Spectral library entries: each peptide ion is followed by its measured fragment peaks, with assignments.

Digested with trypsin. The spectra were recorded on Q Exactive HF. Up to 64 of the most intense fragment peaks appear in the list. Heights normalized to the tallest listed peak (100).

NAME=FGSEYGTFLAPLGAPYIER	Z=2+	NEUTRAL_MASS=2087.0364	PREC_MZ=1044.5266
m/z, I(rel) (%), assignment
120.081, 24, imm F
136.076, 9, imm Y
145.061, 3, internal GS
175.119, 17, y1
199.071, 3, internal SE-H2O
205.097, 9, b2
216.013, 3, 
217.082, 5, internal SE
233.129, 3, internal PY-CO
247.108, 3, 
256.092, 6, 
261.123, 6, internal PY
265.118, 3, 
274.116, 7, b3-H2O
288.134, 6, internal GTF-H2O
292.129, 7, b3
304.129, 5, internal YGT-H2O
304.162, 3, y2
306.145, 3, internal GTF
322.139, 3, internal YGT
339.203, 5, internal APLG
340.129, 3, 
358.139, 3, 
374.205, 6, internal PYI
375.165, 4, 
376.152, 4, 
380.145, 3, internal SEY
385.152, 3, 
393.175, 3, a4
400.221, 3, y3-NH3
403.159, 8, b4-H2O
410.173, 3, 
415.162, 4, 
417.247, 3, y3
421.172, 7, b4
433.172, 3, 
451.196, 3, 
489.232, 3, 
502.194, 3, 
503.251, 4, internal PYIE
539.215, 5, 
556.243, 4, 
562.230, 3, 
599.325, 3, 
660.337, 10, y5-NH3
677.361, 25, y5
678.373, 6, 
706.285, 4, 
724.295, 5, b7-H2O
748.393, 5, y6
805.421, 16, y7
871.363, 4, b8-H2O
916.511, 3, 
918.508, 4, y8
998.530, 6, y9-NH3
1015.557, 100, y9
1069.568, 3, y10-NH3
1086.594, 48, y10
1199.677, 30, y11
1346.744, 17, y12
1447.788, 7, y13
1448.812, 3, 
1504.812, 15, y14
1667.875, 6, y15
Estimated confidence: 0.99

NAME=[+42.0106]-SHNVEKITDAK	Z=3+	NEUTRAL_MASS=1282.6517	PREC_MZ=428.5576
m/z, I(rel) (%), assignment
120.081, 9, 
127.087, 3, 
129.102, 84, y1-H2O
130.050, 5, b1
130.087, 25, y1-NH3
132.081, 3, 
136.076, 12, 
138.055, 12, 
147.076, 3, 
147.113, 30, y1
149.045, 3, 
155.081, 4, 
155.117, 3, 
156.076, 8, 
167.055, 5, 
169.134, 4, 
171.077, 3, 
173.093, 3, 
175.118, 14, 
186.125, 4, 
197.127, 5, 
199.181, 14, 
200.139, 8, y2-H2O
203.103, 100, 
203.124, 6, 
208.953, 10, 
214.120, 3, 
215.139, 3, 
217.082, 9, 
218.150, 35, y2
218.547, 3, 
225.099, 4, 
226.154, 4, 
227.175, 4, 
240.134, 7, 
244.165, 3, 
249.098, 9, b2-H2O
252.109, 11, 
260.197, 10, 
263.069, 3, 
267.108, 20, b2
302.805, 4, 
315.169, 3, y3-H2O
333.170, 6, 
351.176, 4, internal HNV
353.152, 3, 
359.027, 31, 
363.139, 6, b3-H2O
365.172, 3, 
378.096, 6, 
381.152, 31, b3
401.210, 3, 
405.905, 3, 
410.177, 4, 
411.226, 3, 
434.224, 14, y4
452.223, 6, a4
468.179, 3, 
470.965, 3, 
480.220, 19, b4
547.307, 9, y5
609.263, 11, b5
626.286, 3, 
662.304, 4, 
Estimated confidence: 0.99